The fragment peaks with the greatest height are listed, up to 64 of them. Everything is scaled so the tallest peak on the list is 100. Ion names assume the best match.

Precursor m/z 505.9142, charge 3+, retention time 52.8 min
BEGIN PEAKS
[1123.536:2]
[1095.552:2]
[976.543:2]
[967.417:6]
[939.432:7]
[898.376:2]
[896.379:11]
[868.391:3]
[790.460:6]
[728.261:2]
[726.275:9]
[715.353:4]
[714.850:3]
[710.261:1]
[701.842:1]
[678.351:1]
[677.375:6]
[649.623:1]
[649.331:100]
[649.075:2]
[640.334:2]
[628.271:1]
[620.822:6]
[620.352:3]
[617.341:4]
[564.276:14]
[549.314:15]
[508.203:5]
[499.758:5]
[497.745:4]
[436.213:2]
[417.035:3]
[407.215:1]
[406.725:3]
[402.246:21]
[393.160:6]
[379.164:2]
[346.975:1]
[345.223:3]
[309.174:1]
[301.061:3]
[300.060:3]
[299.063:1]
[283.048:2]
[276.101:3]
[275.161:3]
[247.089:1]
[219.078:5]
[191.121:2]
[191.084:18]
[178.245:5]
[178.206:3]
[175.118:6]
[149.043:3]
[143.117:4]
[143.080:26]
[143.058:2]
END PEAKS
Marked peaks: 175.118 -> y1, 345.223 -> y3, 402.246 -> y4, 549.314 -> y5, 275.161 -> y5^2+, 620.352 -> y6, 677.375 -> y7, 790.460 -> y8, 499.758 -> y10^2+, 564.276 -> y11^2+, 620.822 -> y12^2+, 649.331 -> y13^2+, 714.850 -> y14^2+, 219.078 -> b2, 276.101 -> b3, 726.275 -> b7, 896.379 -> b9, 967.417 -> b10, 191.084 -> a2, 715.353 -> y14^2+ isotope
Leading candidate: SMGLEADLGAFGGIR, carrying a sodium ion in place of a proton (+21.982 Da) at an undetermined site
P(correct): 0.90
Not ruled out: none

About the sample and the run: The origin of the sample is Pyropia haitanensis. The study asks how the intertidal red alga Neoporphyra haitanensis responds at the protein level to desiccation and rehydration cycling. Thalli were air-dried to set relative water contents and then rehydrated. These runs compare fully hydrated thalli with thalli dried to 5% relative water content, using label-free proteomics. The sample: material: thalli; treatment: hydrated (control). The proteins underwent trypsin digestion. How were the spectra acquired? On Orbitrap Fusion Lumos, using HCD.